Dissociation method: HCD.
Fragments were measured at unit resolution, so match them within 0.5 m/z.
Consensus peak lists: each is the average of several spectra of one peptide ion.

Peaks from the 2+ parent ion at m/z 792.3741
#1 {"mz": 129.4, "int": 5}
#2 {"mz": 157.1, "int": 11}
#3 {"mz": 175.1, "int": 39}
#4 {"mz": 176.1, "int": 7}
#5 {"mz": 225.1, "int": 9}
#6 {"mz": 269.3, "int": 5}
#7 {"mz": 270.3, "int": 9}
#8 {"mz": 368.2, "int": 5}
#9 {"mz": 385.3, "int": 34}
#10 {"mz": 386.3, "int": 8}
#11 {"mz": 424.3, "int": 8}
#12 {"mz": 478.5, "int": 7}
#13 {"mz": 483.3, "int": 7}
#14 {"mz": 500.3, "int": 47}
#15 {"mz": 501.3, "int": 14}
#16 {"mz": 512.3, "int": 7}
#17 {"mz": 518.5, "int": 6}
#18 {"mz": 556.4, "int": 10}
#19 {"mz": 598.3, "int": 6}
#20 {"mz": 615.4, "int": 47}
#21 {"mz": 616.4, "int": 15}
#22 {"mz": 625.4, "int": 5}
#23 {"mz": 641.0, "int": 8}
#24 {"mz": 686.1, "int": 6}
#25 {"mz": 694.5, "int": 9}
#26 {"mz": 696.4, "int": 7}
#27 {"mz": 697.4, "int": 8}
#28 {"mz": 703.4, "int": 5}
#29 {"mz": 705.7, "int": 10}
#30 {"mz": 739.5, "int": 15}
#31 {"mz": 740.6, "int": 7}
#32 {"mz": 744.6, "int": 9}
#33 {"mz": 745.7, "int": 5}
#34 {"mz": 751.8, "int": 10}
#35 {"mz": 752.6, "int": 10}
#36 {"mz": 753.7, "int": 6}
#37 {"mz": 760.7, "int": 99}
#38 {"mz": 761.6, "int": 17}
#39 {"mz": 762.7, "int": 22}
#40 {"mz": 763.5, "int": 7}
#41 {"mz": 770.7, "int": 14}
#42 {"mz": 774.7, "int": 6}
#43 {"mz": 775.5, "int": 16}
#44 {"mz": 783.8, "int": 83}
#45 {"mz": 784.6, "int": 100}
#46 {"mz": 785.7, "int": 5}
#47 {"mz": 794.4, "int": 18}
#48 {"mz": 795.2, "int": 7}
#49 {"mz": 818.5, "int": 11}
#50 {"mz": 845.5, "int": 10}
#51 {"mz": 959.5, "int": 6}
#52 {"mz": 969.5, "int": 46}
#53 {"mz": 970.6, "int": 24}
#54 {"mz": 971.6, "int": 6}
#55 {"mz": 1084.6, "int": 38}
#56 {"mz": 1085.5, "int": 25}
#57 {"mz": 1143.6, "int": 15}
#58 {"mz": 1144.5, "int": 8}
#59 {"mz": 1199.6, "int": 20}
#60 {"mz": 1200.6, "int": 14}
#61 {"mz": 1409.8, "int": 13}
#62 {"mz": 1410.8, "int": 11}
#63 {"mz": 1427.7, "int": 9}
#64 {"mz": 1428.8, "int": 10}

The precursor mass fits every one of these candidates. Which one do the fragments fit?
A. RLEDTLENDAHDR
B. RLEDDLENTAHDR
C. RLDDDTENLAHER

(C)
b and y ion matches: 8 for A, 6 for B and 18 for C.

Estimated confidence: 99%
Assigned peaks:
precursor-H2O²⁺	783.8
b(5)	615.4
b(4)	500.3
y(8)	969.5
y(1)	175.1
y(9)	1084.6
b(3)	385.3
y(9) M+1	1085.5
y(8) M+1	970.6
y(10)	1199.6
y(6)	739.5
b(5) M+1	616.4
b(10)	1143.6
y(10) M+1	1200.6
b(4) M+1	501.3
b(12)	1409.8
b(12) M+1	1410.8
y(1)-H2O	157.1
b(7)	845.5
y(12) M+1	1428.8
b(12)²⁺ or y(12)-H2O²⁺	705.7
y(12)	1427.7
b(2)	270.3
b(10) M+1	1144.5
y(3)-NH3	424.3
b(11)²⁺	641.0
b(3) M+1	386.3
b(4)-NH3	483.3
y(4)	512.3
y(6) M+1	740.6
b(8)	959.5
b(5)-NH3	598.3
b(3)-NH3	368.2
y(5)	625.4